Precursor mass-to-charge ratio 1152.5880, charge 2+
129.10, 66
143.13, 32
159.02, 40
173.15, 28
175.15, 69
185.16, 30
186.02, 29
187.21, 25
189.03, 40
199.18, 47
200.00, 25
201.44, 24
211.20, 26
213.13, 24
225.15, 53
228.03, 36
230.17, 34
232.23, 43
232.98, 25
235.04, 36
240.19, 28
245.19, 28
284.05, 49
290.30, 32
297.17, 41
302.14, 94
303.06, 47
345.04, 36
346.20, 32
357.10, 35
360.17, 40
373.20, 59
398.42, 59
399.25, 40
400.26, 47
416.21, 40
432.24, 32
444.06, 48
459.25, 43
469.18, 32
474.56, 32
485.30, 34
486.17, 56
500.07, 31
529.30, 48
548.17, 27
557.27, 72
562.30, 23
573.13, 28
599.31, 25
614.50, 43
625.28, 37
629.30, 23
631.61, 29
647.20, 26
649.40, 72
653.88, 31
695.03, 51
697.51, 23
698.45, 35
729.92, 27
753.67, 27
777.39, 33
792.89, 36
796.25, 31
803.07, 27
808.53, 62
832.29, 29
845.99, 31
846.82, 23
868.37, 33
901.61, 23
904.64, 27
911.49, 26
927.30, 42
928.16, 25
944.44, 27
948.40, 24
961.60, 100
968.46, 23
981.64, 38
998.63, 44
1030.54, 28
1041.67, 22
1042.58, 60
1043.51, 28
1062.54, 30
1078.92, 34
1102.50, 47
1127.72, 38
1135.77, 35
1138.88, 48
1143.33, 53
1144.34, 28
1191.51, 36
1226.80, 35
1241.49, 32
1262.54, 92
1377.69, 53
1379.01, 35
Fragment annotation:
- 175.15: y1
- 189.03: b2
- 302.14: b3
- 360.17: y3
- 486.17: b5
- 548.17: y5
- 557.27: b6
- 649.40: y6
- 777.39: y7
- 944.44: y9-NH3
- 961.60: y9
- 1042.58: b10
- 1043.51: b10 iso1
- 1062.54: y10
- 1143.33: prec-H2O++
- 1191.51: y11
- 1262.54: y12
- 1377.69: y13
Proposed peptides:
- GMLLAAEKLDAETALQTGMANR (98%)
Mods: none
Protein: Enoyl-CoA hydratase (MSMEG_5639, A0R3Y5)

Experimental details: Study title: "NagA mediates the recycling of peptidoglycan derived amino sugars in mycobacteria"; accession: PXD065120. Organism of origin: Mycolicibacterium smegmatis. Conditions of this sample: material: whole cells; medium: Middlebrook 7H9; time: mid-exponential phase (OD600 0.8); genotype: nagA deletion mutant. Cleaved with trypsin. Measured on Orbitrap Fusion. Expect fragment mass errors of up to 0.5 m/z.